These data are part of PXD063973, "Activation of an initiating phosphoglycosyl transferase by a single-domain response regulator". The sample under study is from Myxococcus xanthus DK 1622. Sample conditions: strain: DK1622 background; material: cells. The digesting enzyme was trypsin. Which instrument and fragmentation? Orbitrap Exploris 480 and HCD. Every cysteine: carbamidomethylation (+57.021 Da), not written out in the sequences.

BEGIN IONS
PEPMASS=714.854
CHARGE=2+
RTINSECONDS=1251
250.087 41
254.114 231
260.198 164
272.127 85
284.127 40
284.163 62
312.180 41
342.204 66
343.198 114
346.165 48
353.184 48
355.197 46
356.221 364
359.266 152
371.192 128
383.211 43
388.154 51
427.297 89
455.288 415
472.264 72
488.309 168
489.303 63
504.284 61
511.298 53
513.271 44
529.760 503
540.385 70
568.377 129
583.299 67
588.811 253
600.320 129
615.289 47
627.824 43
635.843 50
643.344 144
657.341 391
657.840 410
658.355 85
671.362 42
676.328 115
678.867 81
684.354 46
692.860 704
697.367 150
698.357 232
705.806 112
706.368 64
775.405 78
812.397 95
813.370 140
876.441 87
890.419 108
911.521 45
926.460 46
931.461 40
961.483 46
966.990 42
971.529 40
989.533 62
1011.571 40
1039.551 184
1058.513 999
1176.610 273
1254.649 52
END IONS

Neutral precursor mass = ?
Mass (neutral) 1427.693 Da, computed as (m/z − 1.00728) × 2.

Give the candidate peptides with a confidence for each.
SSPVPADVGDLSER 0.99

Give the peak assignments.
254.114 [b3-H2O], 272.127 [b3], 284.127 [internal PAD], 284.163 [internal SPV], 343.198 [a4], 353.184 [b4-H2O], 371.192 [b4], 504.284 [y4], 529.760 [y10++], 627.824 [y12++], 676.328 [y6], 775.405 [y7], 890.419 [y8], 1058.513 [y10], 1254.649 [y12]

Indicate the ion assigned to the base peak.
You are looking at y10 at m/z 1058.513, which corresponds to the last 10 residues (PADVGDLSER), charge 1+.

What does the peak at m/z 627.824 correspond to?
m/z 627.824 is assigned as y12++, that is, the last 12 residues (PVPADVGDLSER), charge 2+.

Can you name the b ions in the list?
b3 and b4.